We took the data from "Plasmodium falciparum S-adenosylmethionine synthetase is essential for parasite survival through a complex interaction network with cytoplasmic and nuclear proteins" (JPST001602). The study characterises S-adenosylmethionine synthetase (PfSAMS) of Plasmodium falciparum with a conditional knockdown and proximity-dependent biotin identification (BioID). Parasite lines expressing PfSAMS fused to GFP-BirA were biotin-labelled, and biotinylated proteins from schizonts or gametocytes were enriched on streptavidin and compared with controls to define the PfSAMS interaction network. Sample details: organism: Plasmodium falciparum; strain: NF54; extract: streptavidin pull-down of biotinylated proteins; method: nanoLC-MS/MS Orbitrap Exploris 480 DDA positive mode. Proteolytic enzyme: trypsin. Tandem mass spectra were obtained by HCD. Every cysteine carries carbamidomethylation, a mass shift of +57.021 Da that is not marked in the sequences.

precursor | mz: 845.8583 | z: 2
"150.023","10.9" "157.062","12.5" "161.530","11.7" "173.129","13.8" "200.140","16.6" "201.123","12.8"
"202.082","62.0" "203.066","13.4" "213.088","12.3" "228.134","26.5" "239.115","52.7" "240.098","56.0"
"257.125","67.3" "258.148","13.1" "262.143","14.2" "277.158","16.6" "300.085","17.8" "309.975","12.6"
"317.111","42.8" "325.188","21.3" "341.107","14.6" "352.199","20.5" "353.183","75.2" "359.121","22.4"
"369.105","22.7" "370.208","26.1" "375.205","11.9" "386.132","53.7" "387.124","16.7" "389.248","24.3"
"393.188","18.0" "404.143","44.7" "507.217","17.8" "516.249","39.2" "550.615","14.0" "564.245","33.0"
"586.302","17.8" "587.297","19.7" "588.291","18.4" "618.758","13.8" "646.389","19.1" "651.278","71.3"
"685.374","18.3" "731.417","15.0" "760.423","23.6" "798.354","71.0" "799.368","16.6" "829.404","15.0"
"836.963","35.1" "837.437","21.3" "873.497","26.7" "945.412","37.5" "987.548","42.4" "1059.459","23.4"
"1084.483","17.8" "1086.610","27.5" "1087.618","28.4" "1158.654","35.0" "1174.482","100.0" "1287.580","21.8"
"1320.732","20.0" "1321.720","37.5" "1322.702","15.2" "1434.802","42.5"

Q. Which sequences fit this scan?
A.
  SNDSIDNFFSGNMDK, probability 99%

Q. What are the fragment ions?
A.
m/z 202.082: b2
m/z 262.143: y2
m/z 300.085: b3-NH3
m/z 317.111: b3
m/z 386.132: b4-H2O
m/z 393.188: y3
m/z 404.143: b4
m/z 507.217: y4
m/z 564.245: y5
m/z 651.278: y6
m/z 798.354: y7
m/z 945.412: y8
m/z 1059.459: y9
m/z 1174.482: y10
m/z 1287.580: y11

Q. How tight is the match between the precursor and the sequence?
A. The calculated m/z comes out at 845.8543, for an error of +4.7 ppm.